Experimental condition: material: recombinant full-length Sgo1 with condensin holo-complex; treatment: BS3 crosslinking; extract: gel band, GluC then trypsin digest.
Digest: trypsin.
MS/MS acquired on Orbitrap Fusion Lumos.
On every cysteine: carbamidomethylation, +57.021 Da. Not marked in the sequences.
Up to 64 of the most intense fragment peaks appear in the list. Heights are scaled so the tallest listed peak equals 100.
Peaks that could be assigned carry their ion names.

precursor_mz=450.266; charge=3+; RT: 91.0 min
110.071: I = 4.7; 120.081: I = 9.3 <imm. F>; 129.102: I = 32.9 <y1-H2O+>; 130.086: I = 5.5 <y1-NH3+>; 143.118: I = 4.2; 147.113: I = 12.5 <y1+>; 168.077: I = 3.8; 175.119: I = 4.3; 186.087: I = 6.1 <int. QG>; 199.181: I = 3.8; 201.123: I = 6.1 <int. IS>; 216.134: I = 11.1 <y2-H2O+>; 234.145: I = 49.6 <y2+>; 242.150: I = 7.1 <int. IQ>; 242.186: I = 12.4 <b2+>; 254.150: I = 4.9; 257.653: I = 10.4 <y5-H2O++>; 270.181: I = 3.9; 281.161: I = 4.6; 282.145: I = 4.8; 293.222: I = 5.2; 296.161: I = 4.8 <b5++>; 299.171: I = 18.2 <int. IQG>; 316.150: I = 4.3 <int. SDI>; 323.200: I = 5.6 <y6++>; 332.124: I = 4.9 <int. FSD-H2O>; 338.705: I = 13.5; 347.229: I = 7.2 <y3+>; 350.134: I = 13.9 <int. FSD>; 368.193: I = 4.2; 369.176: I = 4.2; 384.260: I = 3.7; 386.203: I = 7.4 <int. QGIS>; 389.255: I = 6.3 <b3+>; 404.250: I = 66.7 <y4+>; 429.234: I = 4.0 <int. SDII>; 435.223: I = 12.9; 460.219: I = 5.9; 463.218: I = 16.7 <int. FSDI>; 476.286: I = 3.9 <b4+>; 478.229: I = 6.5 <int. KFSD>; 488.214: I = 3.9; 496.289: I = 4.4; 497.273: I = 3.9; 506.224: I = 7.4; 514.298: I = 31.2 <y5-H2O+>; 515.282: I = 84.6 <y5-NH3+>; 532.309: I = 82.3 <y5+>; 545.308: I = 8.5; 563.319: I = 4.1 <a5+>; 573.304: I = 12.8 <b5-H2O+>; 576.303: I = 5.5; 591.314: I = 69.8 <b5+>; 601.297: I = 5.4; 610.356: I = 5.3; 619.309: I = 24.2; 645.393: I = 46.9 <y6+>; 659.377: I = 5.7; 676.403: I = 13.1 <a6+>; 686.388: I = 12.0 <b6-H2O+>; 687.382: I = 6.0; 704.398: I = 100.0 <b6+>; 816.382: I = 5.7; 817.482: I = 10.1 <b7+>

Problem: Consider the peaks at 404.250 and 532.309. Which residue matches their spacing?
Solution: A residue mass of 128.059, that of glutamine (Q), matches the observed gap of 128.059.

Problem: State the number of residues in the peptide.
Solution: 12 residues in total.

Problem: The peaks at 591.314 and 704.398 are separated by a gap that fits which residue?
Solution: The gap amounts to 113.084; the matching residue is leucine or isoleucine (L/I) at residue mass 113.084.

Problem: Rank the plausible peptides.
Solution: LKFSDIIQGISK (firm)

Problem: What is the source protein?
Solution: Condensin complex subunit 2 (BRN1, P38170), residues 690 to 701.